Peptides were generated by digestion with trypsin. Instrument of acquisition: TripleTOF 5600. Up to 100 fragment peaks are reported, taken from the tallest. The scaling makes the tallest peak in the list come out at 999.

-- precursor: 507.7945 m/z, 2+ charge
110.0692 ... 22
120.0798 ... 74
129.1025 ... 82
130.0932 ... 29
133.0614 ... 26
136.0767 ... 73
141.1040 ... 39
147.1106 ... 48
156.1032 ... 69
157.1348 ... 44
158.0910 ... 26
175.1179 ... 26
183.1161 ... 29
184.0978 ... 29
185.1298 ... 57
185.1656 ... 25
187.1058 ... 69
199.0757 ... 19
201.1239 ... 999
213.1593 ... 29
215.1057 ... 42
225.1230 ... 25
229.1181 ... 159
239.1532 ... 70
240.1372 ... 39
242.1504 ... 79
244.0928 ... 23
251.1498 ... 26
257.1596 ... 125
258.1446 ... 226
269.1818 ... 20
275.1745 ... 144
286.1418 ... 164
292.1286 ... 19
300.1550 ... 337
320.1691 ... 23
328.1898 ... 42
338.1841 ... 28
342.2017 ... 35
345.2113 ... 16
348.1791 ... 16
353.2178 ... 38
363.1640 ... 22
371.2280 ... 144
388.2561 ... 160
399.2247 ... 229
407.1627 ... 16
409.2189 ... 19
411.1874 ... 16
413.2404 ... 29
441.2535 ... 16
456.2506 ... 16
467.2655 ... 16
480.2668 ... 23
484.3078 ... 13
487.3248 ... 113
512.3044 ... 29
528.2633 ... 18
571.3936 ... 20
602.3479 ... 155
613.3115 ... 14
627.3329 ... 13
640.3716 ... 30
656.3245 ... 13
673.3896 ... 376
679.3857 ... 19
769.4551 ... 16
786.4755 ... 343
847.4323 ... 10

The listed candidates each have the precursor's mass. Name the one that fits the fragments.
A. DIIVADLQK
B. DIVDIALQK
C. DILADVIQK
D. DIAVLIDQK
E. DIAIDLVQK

C; DILADVIQK. Ion matches (b and y): 9 for A, 7 for B, 12 for C, 7 for D and 9 for E.

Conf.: confident
Peaks accounted for:
129.1025 → y1-H2O
147.1106 → y1
157.1348 → int LA-CO
185.1298 → int LA
185.1656 → int VI-CO
201.1239 → a2
213.1593 → int VI
229.1181 → b2
242.1504 → int IQ
257.1596 → y2-H2O
258.1446 → y2-NH3
275.1745 → y2
286.1418 → int ADV
300.1550 → int LAD
328.1898 → y6-H2O++
342.2017 → b3
371.2280 → y3-NH3
388.2561 → y3
399.2247 → int LADV
413.2404 → b4
487.3248 → y4
528.2633 → b5
602.3479 → y5
627.3329 → b6
673.3896 → y6
769.4551 → y7-NH3
786.4755 → y7